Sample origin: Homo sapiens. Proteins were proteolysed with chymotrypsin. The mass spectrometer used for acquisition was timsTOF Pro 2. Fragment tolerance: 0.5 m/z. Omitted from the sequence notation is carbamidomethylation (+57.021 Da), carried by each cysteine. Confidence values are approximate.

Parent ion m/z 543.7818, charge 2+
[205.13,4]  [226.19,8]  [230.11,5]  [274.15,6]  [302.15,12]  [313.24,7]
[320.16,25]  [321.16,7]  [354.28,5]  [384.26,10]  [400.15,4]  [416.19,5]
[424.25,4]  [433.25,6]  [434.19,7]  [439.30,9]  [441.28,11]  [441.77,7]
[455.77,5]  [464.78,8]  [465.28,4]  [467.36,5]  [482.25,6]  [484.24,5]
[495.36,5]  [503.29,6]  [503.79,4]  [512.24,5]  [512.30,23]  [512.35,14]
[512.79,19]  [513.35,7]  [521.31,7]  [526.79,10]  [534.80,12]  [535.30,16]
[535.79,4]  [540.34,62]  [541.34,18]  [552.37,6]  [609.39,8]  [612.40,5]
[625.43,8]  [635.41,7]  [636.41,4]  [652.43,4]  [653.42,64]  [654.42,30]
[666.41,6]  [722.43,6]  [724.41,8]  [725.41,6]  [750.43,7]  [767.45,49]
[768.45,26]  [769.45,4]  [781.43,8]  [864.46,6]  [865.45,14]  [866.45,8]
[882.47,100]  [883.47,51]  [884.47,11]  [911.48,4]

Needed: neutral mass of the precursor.
First m/z − 1.00728, then × 2: 1085.549 Da.

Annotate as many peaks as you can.
205.13 -> y1; 320.16 -> y2; 434.19 -> y3; 464.78 -> y8^2; 384.26 -> b4; 441.28 -> b5; 540.34 -> b6; 653.42 -> b7; 767.45 -> b8; 882.47 -> b9; 302.15 -> y2-H2O; 911.48 -> y8-NH3; 424.25 -> b5-NH3; 635.41 -> b7-H2O; 750.43 -> b8-NH3; 864.46 -> b9-H2O; 865.45 -> b9-NH3; 512.30 -> a6; 625.43 -> a7; 534.80 -> prec-H2O^2; 541.34 -> b6 isotope; 654.42 -> b7 isotope; 768.45 -> b8 isotope; 866.45 -> b9-NH3 isotope; 883.47 -> b9 isotope

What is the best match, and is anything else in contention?
TGPKGVINDW
Probability: 99%
Next best: nothing close